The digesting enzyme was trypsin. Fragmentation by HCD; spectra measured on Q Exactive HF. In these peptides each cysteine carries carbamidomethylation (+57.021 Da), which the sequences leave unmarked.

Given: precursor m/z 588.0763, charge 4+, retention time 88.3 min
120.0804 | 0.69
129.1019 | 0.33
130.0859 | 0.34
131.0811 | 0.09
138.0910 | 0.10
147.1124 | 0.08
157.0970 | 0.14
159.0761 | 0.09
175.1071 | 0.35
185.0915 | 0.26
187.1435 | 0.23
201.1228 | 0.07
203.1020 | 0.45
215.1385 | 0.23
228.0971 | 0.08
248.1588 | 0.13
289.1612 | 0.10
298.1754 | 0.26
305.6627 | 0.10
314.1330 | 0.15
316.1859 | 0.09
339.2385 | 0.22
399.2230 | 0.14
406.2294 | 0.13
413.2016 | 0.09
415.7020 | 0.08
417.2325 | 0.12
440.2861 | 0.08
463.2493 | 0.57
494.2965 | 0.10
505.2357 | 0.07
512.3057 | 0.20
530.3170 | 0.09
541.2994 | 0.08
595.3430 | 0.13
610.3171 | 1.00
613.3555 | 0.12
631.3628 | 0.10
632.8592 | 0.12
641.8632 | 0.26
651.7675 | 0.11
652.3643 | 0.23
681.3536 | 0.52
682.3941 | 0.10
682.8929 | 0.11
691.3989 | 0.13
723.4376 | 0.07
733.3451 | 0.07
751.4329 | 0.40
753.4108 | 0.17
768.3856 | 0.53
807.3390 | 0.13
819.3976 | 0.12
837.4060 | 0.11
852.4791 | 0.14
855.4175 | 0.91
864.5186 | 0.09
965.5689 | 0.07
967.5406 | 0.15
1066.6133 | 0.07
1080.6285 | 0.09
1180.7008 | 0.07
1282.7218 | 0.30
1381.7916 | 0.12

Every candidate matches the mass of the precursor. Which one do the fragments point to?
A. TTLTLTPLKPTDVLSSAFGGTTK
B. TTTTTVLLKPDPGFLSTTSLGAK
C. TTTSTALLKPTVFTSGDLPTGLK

(A)

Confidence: 0.99
Marked peaks:
147.1124  y1
248.1588  y2
175.1071  y3++
406.2294  y4
463.2493  y5
610.3171  y6
305.6627  y6++
681.3536  y7
768.3856  y8
855.4175  y9
541.2994  y16+++
203.1020  b2
316.1859  b3
417.2325  b4
530.3170  b5
631.3628  b6
1282.7218  b12
641.8632  b12++
1381.7916  b13
691.3989  b13++
129.1019  y1-H2O
130.0859  y1-NH3
837.4060  y9-H2O
185.0915  b2-H2O
298.1754  b3-H2O
399.2230  b4-H2O
512.3057  b5-H2O
613.3555  b6-H2O
632.8592  b12-H2O++
682.3941  b13-H2O++
131.0811  internal-SA-CO
159.0761  internal-SA
187.1435  internal-TL-CO
201.1228  internal-LS
215.1385  internal-TL
314.1330  internal-PTD
339.2385  internal-PLK
413.2016  internal-PTDV
440.2861  internal-TPLK
652.3643  internal-PLKPTD
120.0804  Imm-F
682.8929  b13-H2O++ 13C